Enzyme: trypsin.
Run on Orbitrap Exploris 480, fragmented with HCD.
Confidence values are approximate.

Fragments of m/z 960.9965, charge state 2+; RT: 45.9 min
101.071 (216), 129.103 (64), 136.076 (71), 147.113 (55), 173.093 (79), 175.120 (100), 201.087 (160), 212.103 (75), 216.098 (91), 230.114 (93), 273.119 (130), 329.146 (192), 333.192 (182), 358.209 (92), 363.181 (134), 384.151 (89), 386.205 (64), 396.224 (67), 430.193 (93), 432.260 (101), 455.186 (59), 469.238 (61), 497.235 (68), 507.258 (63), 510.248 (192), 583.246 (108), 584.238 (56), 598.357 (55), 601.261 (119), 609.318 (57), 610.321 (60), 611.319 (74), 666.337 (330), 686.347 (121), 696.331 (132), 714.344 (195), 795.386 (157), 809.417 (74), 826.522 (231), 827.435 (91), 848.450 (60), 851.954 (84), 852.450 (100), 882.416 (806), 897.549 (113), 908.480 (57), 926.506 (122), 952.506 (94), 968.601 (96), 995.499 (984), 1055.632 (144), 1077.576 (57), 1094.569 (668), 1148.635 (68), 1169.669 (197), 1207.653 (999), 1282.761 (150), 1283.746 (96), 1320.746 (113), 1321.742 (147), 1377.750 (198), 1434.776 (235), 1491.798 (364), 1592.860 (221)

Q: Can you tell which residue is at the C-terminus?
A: R = arginine.

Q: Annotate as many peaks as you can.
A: {"y1 +R": 175.120, "y3 +GM": 363.181, "y4 +F": 510.248, "y5 +V": 609.318, "y6 +G": 666.337, "y7 +E": 795.386, "y8 +S": 882.416, "y9 +I": 995.499, "y10 +V": 1094.569, "y11 +L": 1207.653, "y12 +I": 1320.746, "y13 +G": 1377.750, "y14 +G": 1434.776, "y15 +G": 1491.798, "y16 +T": 1592.860, "b2 +AE": 201.087, "b3 +Q": 329.146, "b4 +T": 430.193, "b7 +GGG": 601.261, "b8 +I": 714.344, "b9 +L": 827.435, "b10 +V": 926.506, "y17-H2O²⁺": 851.954, "y17-NH3²⁺": 852.450, "b7-H2O": 583.246, "b7-NH3": 584.238, "b8-H2O": 696.331, "b9-H2O": 809.417, "b10-H2O": 908.480, "a2": 173.093, "a8": 686.347, "internal QT-H2O": 212.103, "internal TGG": 216.098, "internal QT": 230.114, "internal TGGG": 273.119, "immonium Q": 101.071, "y12 iso1": 1321.742}

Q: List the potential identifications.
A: AEQTGGGILVISEGVFGMR
Reliability: 0.99

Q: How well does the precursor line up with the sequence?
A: Theoretical m/z 960.9960; mass error +0.5 ppm.

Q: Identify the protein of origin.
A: 8-amino-7-oxononanoate synthase (Celly_2722, F0RAH6, Cellulophaga lytica), residues 175 to 193.

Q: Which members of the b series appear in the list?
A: b2, b3, b4, b7, b8, b9 and b10.

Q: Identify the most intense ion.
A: The ion y11 gives the peak at m/z 1207.653; it corresponds to the last 11 residues (LVISEGVFGMR), charge 1+.